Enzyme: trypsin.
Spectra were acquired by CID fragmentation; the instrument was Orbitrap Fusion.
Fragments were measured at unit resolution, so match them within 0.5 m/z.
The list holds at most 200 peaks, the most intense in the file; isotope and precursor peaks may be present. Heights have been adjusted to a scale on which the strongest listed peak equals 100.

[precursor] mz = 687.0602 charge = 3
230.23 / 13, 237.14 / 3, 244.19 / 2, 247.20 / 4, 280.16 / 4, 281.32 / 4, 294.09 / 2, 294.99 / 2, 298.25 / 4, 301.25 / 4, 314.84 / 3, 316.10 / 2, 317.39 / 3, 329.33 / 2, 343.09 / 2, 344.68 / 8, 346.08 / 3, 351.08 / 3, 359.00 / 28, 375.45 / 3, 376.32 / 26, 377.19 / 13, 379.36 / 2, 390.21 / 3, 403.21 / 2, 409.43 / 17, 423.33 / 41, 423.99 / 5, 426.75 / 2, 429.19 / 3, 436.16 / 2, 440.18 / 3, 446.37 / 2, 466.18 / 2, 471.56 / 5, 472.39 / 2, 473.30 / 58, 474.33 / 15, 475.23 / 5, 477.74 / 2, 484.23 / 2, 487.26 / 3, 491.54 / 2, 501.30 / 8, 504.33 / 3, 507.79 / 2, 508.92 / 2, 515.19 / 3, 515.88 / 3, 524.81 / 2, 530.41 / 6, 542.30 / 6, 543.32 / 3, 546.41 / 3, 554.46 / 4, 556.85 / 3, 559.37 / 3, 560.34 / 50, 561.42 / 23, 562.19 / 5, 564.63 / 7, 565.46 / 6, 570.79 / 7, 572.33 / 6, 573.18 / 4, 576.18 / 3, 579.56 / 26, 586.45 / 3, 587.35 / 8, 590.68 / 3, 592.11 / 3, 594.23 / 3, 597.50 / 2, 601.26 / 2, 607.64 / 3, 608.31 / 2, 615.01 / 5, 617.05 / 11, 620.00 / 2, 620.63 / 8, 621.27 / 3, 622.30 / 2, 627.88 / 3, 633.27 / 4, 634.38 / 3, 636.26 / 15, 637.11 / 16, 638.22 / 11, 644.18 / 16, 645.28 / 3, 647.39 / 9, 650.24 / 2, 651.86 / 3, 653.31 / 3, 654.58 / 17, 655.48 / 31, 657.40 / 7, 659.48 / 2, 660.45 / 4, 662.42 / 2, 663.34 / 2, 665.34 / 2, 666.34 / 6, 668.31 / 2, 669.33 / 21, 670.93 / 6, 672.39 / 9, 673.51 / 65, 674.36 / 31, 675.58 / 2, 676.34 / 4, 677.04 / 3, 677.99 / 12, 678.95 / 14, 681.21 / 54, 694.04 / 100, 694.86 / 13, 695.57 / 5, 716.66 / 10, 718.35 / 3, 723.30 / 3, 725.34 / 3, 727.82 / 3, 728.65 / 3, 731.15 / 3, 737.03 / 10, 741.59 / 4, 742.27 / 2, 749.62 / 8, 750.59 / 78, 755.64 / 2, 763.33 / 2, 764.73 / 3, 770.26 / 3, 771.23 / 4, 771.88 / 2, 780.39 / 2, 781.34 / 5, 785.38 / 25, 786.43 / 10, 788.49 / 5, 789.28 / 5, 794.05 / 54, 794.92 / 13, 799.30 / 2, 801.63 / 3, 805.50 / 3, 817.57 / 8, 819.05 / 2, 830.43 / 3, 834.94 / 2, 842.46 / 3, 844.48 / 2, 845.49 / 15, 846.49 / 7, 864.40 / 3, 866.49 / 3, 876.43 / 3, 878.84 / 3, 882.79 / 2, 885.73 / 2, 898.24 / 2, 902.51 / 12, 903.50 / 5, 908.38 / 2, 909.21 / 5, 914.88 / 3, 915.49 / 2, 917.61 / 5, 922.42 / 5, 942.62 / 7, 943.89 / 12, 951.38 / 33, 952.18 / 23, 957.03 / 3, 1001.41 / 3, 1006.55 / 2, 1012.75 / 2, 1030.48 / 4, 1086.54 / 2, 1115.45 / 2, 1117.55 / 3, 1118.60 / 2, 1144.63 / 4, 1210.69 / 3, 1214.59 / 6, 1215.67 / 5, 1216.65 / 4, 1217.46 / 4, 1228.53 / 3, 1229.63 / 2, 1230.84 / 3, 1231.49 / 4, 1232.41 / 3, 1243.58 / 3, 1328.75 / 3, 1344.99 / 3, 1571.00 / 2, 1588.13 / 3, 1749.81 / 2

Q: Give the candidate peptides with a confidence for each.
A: (tmt)-K(tmt)EEPSQNDISPK(tmt)
Assignment confidence: 99%

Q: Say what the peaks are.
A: y1 at 376.32, y2 at 473.30, y3 at 560.34, y4 at 673.51, y5 at 788.49, y6 at 902.51, y7 at 1030.48, y8 at 1117.55, y9 at 1214.59, y10^2+ at 672.39, y11^2+ at 737.03, b1 at 587.35, b2^2+ at 359.00, b3 at 845.49, b3^2+ at 423.33, b4 at 942.62, b6^2+ at 579.56, b7^2+ at 636.26, b8^2+ at 694.04, b9^2+ at 750.59, b10^2+ at 794.05, y3-H2O at 542.30, a3 at 817.57, b10-NH3^2+ or b10-H2O^2+ at 785.38, precursor-H2O^3+ at 681.21, y2 iso1 at 474.33, y3 iso1 at 561.42, y4 iso1 at 674.36, b3 iso1 at 846.49, y6 iso1 at 903.50, y8 iso1 at 1118.60, y9 iso1 at 1215.67

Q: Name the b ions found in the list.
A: b1, b2, b3, b4, b6, b7, b8, b9 and b10.